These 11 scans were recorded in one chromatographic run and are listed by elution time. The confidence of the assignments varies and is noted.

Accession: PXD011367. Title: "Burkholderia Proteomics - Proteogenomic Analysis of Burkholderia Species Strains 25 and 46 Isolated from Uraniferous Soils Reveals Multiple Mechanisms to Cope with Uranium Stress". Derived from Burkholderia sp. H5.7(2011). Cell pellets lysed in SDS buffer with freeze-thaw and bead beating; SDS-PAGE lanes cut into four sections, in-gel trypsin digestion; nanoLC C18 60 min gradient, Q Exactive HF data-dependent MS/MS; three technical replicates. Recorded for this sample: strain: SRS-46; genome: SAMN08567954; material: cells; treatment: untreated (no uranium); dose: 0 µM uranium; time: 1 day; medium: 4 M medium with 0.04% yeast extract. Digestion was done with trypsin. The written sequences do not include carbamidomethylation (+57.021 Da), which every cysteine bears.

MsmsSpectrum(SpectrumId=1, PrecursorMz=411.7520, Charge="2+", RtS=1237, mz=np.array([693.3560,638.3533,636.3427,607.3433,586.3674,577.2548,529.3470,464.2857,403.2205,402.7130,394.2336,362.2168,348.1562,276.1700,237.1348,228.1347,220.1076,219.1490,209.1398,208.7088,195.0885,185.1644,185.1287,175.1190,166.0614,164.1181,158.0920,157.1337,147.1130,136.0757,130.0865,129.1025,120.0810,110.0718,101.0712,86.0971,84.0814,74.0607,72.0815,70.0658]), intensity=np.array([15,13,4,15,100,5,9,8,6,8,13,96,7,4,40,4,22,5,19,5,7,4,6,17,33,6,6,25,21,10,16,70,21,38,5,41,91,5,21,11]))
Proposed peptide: VHGGILAR (moderate, 75%)
Annotation:
mz,ion
72.08,V immonium
86.10,L/I immonium
110.07,H immonium
157.13,internal-LA-CO
158.09,y1-NH3
175.12,y1
185.13,internal-LA
195.09,internal-HG
209.14,a2
228.13,internal-GGI
237.13,b2
362.22,y7^2+
529.35,y5
586.37,y6

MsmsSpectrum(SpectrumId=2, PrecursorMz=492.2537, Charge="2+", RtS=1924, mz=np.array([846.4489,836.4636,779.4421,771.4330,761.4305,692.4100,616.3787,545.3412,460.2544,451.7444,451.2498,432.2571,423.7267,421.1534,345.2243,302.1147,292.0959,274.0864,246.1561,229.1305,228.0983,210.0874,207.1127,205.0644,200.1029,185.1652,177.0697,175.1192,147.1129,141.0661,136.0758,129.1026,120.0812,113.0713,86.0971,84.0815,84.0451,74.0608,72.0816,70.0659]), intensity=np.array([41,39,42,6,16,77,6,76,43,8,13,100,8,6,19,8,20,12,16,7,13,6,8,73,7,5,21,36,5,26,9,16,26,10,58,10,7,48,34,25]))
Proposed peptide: M[Oxidation]GSFLSVAR (very strong, 99%)
Error: +2.3 ppm
Annotation:
mz,ion
72.08,V immonium
86.10,L/I immonium
120.08,F immonium
141.07,b2-CH4SO
175.12,y1
177.07,a2
205.06,b2
228.10,b3-CH4SO
229.13,y2-NH3
246.16,y2
274.09,b3-H2O
292.10,b3
345.22,y3
421.15,b4-H2O
432.26,y4
460.25,precursor-CH4SO^2+
545.34,y5
692.41,y6
761.43,y7-H2O
779.44,y7
836.46,y8

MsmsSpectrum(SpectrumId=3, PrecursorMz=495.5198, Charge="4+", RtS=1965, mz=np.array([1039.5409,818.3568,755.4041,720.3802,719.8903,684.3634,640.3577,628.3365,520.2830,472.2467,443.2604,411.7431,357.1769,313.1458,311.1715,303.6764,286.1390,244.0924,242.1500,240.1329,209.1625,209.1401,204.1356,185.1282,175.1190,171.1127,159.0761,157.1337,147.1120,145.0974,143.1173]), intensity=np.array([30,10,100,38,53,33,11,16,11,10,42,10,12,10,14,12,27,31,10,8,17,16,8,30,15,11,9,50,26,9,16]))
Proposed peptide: IADGLAAAEKGKAELDAAHK (strong, 90%)
Error: +0.9 ppm
Annotation:
mz,ion
143.12,internal-GL-CO
147.11,y1
157.13,a2
171.11,internal-GL
185.13,b2
242.15,internal-GLA
244.09,internal-ADG
286.14,internal-DGL
357.18,b4
443.26,internal-EKGK
520.28,y10^2+
684.36,y13^2+
719.89,b15^2+
755.40,y15^2+
1039.54,y10

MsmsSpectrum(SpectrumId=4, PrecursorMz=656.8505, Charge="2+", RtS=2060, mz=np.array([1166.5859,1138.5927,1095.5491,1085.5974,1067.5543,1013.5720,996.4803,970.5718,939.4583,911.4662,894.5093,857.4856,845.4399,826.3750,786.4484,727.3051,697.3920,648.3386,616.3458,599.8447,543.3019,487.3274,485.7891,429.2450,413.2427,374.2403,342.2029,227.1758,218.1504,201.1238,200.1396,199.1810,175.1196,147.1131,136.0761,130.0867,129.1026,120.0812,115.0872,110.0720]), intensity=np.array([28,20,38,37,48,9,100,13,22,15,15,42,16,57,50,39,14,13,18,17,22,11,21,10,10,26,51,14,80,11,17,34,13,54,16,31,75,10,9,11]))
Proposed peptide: RDYYEVLGVAK (very strong, 99%)
Error: +3.2 ppm
Annotation:
mz,ion
129.10,y1-H2O
130.09,y1-NH3
136.08,Y immonium
147.11,y1
200.14,y2-H2O
201.12,y2-NH3
218.15,y2
342.20,internal-EVL
374.24,y4
487.33,y5
648.34,precursor-NH3^2+
727.31,b5
826.38,b6
911.47,a7
939.46,b7
996.48,b8
1067.55,a9
1095.55,b9
1138.59,a10
1166.59,b10

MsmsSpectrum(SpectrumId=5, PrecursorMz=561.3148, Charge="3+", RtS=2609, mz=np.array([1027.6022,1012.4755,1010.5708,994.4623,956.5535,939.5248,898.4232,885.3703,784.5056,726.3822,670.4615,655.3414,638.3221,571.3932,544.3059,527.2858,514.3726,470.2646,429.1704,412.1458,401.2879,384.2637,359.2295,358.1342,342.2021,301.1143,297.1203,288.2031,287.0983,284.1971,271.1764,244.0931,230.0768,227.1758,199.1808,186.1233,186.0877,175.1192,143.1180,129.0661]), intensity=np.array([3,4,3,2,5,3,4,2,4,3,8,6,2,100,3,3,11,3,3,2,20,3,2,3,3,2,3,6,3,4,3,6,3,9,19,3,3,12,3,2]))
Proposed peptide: LLDQGQAGDNVGILLR (very strong, 99%)
Error: +4.0 ppm
Annotation:
mz,ion
129.07,internal-AG
175.12,y1
186.09,internal-QG
199.18,a2
227.18,b2
230.08,internal-DN
244.09,internal-DQ
271.18,y2-NH3
284.20,internal-GIL
287.10,internal-GDN
288.20,y2
301.11,internal-DQG
342.20,b3
358.13,internal-AGDN
384.26,y3-NH3
401.29,y3
429.17,internal-DQGQ
470.26,b4
514.37,y4
527.29,b5
571.39,y5
638.32,b6-NH3
655.34,b6
670.46,y6
726.38,b7
784.51,y7
898.42,b9
939.52,y9-NH3
956.55,y9
994.46,b10-H2O
1010.57,y10-NH3
1012.48,b10

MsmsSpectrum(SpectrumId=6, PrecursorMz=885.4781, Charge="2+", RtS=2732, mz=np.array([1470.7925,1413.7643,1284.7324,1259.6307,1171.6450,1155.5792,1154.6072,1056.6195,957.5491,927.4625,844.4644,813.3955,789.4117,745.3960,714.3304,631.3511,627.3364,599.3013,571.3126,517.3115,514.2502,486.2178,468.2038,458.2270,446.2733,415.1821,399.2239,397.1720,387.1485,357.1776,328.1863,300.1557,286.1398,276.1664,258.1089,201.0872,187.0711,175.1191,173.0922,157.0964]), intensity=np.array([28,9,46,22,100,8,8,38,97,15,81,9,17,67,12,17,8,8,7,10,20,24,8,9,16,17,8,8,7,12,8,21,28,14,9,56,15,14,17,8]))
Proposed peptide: AEVGEIDVLVNNAGITR (very strong, 99%)
Error: +5.5 ppm
Annotation:
mz,ion
157.10,internal-VG
173.09,a2
175.12,y1
187.07,internal-GE
201.09,b2
276.17,y2
286.14,internal-EVG
300.16,b3
328.19,internal-IDV
357.18,b4
399.22,internal-VGEI
415.18,internal-EVGE
446.27,y4
458.23,a5
486.22,b5
517.31,y5
571.31,a6
599.30,b6
631.35,y6
714.33,b7
745.40,y7
813.40,b8
844.46,y8
957.55,y9
1056.62,y10
1154.61,y11-NH3
1171.65,y11
1284.73,y12
1413.76,y13
1470.79,y14

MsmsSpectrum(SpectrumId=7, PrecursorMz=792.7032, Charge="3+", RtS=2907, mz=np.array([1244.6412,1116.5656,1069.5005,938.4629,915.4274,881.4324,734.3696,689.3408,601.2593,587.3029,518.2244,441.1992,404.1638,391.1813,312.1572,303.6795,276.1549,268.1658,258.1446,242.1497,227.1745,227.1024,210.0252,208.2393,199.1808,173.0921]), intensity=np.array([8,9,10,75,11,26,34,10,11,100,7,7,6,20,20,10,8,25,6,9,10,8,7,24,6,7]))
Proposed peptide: ATIANM[Oxidation]APEYGATMGFFPVDEK (strong, 90%)
Error: +2.7 ppm
Annotation:
mz,ion
173.09,b2
227.10,internal-PE
258.14,y2-H2O
268.17,b3-H2O
276.15,y2
312.16,internal-PVD
391.18,y3
441.20,internal-PVDE
518.22,internal-PEYGA
587.30,y5
601.26,b6-NH3
734.37,y6
881.43,y7
915.43,b9
938.46,y8
1069.50,y9

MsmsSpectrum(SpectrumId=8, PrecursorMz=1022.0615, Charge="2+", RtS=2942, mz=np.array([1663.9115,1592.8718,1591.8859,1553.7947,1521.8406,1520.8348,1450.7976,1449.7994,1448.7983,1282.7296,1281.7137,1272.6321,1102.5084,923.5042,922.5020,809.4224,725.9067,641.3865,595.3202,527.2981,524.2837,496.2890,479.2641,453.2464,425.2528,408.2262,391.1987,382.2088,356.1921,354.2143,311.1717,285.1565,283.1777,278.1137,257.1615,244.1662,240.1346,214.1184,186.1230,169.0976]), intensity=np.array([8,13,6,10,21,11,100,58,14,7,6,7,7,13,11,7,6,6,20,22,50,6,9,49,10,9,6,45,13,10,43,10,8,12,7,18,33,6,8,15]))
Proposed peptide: AAPAAAAAPAGGGELNLLPWPK (strong, 90%)
Error: +6.6 ppm
Annotation:
mz,ion
169.10,internal-AP
214.12,internal-AAA
240.13,b3
244.17,y2
283.18,a4
285.16,internal-AAAA
311.17,b4
354.21,a5
382.21,b5
425.25,a6
453.25,b6
496.29,a7
524.28,b7
527.30,y4
595.32,b8
1272.63,b16-H2O
1448.80,y14

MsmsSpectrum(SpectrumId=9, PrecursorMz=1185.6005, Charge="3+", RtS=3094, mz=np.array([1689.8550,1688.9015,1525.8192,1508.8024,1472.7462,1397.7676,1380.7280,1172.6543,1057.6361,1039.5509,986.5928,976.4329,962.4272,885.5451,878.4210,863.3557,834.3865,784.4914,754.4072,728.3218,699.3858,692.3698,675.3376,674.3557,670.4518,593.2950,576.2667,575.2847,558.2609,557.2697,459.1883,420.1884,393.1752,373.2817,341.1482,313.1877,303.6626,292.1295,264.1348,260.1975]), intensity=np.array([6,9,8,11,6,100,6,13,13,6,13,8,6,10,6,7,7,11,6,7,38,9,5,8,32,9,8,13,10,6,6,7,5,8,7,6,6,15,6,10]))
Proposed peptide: QYTTVVADTGDFQQLAQYQPQDATTNPSLILK (very strong, 99%)
Error: +6.2 ppm
Annotation:
mz,ion
260.20,y2
264.13,a2
292.13,b2
313.19,internal-QLA
341.15,internal-PQD
373.28,y3
393.18,b3
420.19,internal-QYQ
575.28,b5-H2O
576.27,b5-NH3
593.30,b5
670.45,y6
674.36,b6-H2O
675.34,b6-NH3
692.37,b6
699.39,y13^2+
754.41,y14-H2O^2+
784.49,y7
878.42,b8
885.55,y8
986.59,y9
1057.64,y10
1172.65,y11
1380.73,y13-NH3
1397.77,y13
1472.75,y27-H2O^2+
1508.80,y14-NH3
1525.82,y14
1688.90,y15

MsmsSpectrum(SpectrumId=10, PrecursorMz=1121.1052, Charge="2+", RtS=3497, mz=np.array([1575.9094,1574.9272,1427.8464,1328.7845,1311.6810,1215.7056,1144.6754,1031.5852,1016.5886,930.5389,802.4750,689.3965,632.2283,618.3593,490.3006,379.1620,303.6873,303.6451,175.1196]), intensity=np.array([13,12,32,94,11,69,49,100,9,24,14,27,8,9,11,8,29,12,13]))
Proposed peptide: ASYGSSNFVLAITQLAQTTLR (weak, 50%); alternatively ASYGSSNFVIAITQLAQTTLR (weak, 50%)
Annotation for the first candidate:
mz,ion
175.12,y1
379.16,b4
490.30,y4
618.36,y5
689.40,y6
802.48,y7
930.54,y8
1031.59,y9
1144.68,y10
1215.71,y11
1328.78,y12
1427.85,y13
1574.93,y14

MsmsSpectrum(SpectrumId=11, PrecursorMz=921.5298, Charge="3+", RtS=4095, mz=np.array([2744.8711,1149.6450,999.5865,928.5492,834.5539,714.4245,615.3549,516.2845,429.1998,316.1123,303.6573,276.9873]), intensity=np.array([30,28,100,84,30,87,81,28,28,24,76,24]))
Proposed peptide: SGRPLLIIAEDVEGEALATLVVNNIR (weak, 60%)
Annotation:
mz,ion
316.11,internal-AED
516.28,y4
615.35,y5
714.42,y6
928.55,y8
999.59,y9